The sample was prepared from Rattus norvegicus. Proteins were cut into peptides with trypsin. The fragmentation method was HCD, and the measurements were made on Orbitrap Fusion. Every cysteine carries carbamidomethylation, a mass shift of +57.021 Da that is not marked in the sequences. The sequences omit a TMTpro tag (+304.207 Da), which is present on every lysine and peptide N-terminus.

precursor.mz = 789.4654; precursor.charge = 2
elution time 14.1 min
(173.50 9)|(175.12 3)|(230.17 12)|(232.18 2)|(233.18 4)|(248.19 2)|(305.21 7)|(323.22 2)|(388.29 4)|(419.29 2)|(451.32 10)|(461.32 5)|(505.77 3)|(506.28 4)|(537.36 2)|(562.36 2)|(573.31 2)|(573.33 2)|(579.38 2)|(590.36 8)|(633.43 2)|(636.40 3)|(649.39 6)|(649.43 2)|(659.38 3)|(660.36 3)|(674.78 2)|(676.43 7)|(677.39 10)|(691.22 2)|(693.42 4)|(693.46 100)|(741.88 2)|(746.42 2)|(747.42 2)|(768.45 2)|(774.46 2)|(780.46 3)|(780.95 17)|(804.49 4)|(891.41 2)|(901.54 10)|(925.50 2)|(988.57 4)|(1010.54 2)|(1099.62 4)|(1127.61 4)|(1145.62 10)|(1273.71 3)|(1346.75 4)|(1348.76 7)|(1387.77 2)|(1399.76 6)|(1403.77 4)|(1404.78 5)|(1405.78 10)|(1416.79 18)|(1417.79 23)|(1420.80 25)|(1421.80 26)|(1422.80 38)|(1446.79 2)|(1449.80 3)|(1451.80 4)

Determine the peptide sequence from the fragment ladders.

Taking the precursor at m/z 789.4654 with its charge of 2+, we get a neutral mass of 1576.916 Da.

y series from the C-terminal end, starting value H2O + H+ (19.018):
y1 451.32: +432.30 = K(+304.21)
y2 579.38: +128.06 = Q
y3 636.40: +57.02 = G
y5 804.49: +168.09 = possibly A + P (order not shown)
y6 901.54: +97.05 = P
y7 988.57: +87.03 = S
From the end of the y ladder to the whole peptide (MH+): 589.35 = possibly E + R, or V + W, after taking off the terminal +304.21 (order not shown)

b ladder, starting at 1.007 for a proton, read from the N-terminus:
b1 461.32: +460.31 = R with the terminal +304.21
b2 590.36: +129.04 = E
b3 677.39: +87.03 = S
b ion 1127.61: +450.22 = residues not identified by this step
MH+ minus water minus the last b ion: 432.30 = K(+304.21)

From these steps alone: RESP[168.09]GQK.

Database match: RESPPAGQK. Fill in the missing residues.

PA accounts for the 168.09 gap (calc. 168.090).
Total: 1576.918 Da calculated, 1576.916 Da from the precursor.

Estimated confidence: almost certain, 99%
Peak identities:
  305.21 cleaved tag
  451.32 y1
  461.32 b1
  562.36 a2
  573.33 b2-17
  579.38 y2
  590.36 b2
  636.40 y3
  649.39 a3
  659.38 b3-18
  660.36 b3-17
  677.39 b3
  780.46 prec-18^2+
  780.95 prec-17^2+
  804.49 y5
  901.54 y6
  925.50 b6-17
  988.57 y7
  1099.62 a8
  1127.61 b8